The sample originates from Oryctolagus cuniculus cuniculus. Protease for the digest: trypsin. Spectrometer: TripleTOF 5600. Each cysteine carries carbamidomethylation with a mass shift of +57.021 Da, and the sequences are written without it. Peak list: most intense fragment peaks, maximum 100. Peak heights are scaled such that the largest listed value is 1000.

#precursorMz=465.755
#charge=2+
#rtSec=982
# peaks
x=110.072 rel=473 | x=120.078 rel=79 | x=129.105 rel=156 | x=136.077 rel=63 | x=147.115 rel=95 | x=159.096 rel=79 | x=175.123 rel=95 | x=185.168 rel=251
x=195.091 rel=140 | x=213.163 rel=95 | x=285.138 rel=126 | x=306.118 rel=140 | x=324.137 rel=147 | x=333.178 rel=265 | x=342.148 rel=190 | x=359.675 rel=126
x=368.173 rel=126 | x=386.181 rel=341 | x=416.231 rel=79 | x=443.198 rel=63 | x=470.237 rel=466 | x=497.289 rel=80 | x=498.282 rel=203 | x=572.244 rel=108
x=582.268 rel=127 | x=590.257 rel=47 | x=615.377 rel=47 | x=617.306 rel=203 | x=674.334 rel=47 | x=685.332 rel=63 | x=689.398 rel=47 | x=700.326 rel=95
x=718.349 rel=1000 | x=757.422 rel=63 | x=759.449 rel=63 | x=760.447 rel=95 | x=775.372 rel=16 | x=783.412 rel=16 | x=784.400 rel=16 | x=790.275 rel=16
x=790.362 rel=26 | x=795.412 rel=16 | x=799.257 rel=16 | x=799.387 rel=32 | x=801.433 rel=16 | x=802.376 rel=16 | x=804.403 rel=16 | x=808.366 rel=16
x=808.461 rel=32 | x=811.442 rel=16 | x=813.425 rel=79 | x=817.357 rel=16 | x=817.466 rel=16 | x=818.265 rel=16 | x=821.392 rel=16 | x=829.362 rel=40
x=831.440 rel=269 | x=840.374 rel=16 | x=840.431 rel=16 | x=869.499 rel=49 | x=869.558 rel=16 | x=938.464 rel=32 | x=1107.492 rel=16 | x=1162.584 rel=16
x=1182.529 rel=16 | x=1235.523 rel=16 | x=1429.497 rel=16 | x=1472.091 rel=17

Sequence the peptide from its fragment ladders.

From precursor m/z 465.755 and charge 2+, the neutral mass comes to 929.495 Da.

The y-ion series, read from the C-terminus, with a start of 19.018 (water plus a proton):
y1 147.115: +128.097 = K
y ion 333.178: +186.063 = possibly W, or A + D, or E + G
y ion 470.237: +137.059 = H
y ion 617.306: +147.069 = F
y ion 718.349: +101.043 = T
y ion 831.440: +113.091 = L/I
Last y ion to whole peptide (MH+): 99.06 = V

Beginning at a proton (1.007), read the b ions from the N-terminus:
b2 213.163: +212.156 = possibly L/I + V
b ion 784.400: +571.237 = an unassigned stretch
Remaining mass between the last b ion and MH+ - H2O: 128.09 = K

That gives VLTFH[186.063]K; these steps do not settle the rest. L = Leu or Ile.

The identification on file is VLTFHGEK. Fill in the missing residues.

GE weighs 186.064, for the gap of 186.063.
Peptide mass: 929.497 Da (calculated).

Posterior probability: 99%
Peaks accounted for: imm(H) at 110.072, y1 at 147.115, a2 at 185.168, b2 at 213.163, y3 at 333.178, y6^2 at 359.675, internal TFH-H2O at 368.173, internal TFH at 386.181, y4 at 470.237, y5 at 617.306, y6 at 718.349, b7 at 784.400, y7-H2O at 813.425, y7 at 831.440